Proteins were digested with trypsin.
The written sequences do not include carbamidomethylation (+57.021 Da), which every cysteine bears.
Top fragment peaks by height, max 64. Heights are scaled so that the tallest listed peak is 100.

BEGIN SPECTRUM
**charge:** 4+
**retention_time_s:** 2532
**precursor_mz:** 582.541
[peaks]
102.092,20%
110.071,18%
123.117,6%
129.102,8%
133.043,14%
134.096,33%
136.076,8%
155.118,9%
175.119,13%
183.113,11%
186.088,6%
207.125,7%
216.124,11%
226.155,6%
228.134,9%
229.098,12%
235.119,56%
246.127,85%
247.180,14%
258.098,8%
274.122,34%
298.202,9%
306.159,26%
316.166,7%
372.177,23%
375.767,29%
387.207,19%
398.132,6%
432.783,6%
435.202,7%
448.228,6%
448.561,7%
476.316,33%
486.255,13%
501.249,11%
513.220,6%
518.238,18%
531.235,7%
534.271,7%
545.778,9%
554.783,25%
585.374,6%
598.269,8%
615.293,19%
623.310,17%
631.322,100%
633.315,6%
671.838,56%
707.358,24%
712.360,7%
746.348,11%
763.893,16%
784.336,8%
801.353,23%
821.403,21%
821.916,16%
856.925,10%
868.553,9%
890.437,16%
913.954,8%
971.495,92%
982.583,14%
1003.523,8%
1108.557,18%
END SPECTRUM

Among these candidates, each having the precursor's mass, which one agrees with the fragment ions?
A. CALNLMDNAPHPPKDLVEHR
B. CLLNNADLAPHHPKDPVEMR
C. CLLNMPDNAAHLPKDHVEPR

B, that is, CLLNNADLAPHHPKDPVEMR.

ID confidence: firm, 99%
Assigned peaks:
110.071  immonium H
133.043  a1
175.119  y1
186.088  internal NA
207.125  internal PH-CO
226.155  internal PK
228.134  internal LN
235.119  internal PH
246.127  a2
274.122  b2
306.159  y2
316.166  y5(2+)
372.177  internal PHH
387.207  b3
435.202  y3
448.228  y11(3+)
448.561  y11(3+) M+1
486.255  y8(2+)
501.249  b4
534.271  y4
545.778  y9-H2O(2+)
554.783  y9(2+)
598.269  b5-NH3
615.293  b5
623.310  y10(2+)
631.322  y5
671.838  y11(2+)
707.358  y12(2+)
746.348  y6
763.893  y13(2+)
784.336  b7-NH3
801.353  b7
821.403  y14(2+)
856.925  y15(2+)
913.954  y16(2+)
971.495  y8
1108.557  y9